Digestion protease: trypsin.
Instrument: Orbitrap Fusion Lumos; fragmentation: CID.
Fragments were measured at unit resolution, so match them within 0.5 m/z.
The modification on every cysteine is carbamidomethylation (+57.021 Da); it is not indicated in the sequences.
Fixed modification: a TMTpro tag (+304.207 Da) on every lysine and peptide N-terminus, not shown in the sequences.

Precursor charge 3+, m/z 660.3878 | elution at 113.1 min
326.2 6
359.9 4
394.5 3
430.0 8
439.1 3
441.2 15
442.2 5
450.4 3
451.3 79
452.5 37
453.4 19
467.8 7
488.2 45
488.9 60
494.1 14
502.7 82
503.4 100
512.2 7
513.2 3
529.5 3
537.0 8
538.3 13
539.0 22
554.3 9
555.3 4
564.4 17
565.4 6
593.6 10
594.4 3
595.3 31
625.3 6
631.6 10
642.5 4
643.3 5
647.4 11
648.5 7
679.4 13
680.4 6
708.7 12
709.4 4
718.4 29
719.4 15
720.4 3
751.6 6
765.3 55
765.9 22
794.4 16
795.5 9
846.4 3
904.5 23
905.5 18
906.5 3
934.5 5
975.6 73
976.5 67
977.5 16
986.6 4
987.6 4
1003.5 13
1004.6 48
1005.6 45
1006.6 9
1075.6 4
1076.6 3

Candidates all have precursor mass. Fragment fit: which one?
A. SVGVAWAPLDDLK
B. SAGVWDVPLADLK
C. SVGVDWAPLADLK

(A)
Tally of matched b and y ions: 13 for A, 5 for B and 5 for C.

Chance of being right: 0.99
Assignments:
mz,ion
451.3,y1
488.2,b7(2+)
502.7,y6(2+)
537.0,b8(2+)
538.3,y7(2+)
564.4,y2
565.4,y2 M+1
593.6,b9(2+)
631.6,y8(2+)
647.4,b4
679.4,y3
680.4,y3 M+1
708.7,b11(2+)
718.4,b5
719.4,b5 M+1
765.3,b12(2+)
794.4,y4
795.5,y4 M+1
904.5,b6
975.6,b7
986.6,y6-H2O
1004.6,y6
1075.6,y7